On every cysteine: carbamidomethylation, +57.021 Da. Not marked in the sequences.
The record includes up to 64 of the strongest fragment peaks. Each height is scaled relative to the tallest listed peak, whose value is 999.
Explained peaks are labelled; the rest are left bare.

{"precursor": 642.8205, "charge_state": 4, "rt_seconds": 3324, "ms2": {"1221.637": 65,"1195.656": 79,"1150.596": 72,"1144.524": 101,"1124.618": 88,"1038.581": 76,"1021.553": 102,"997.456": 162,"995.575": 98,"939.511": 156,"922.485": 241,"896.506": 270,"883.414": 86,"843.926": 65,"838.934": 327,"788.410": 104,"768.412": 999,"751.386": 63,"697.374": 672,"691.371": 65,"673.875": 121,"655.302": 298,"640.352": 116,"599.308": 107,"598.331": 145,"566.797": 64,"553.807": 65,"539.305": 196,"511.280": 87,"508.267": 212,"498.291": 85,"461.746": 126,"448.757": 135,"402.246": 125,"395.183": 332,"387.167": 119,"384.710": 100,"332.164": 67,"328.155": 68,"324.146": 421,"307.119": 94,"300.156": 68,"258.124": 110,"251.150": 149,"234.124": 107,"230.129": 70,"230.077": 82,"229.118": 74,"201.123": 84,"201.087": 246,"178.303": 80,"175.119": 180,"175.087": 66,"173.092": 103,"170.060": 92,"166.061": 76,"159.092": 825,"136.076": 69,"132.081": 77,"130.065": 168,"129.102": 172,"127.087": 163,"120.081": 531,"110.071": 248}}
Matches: not identified
Neutral mass: 2567.253 Da

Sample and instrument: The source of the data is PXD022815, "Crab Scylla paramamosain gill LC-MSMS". Species of origin: Scylla paramamosain. Gill proteins extracted with 8 M urea and sonication, cleaned up, separated by SDS-PAGE in five fractions, in-gel trypsin digestion, fractions pooled; C18 nanoLC with 194 min gradient on Orbitrap Fusion Lumos, DDA HCD; MaxQuant LFQ. Peptides were produced with trypsin as the protease. Precursors were fragmented using HCD; instrument: Orbitrap Fusion Lumos.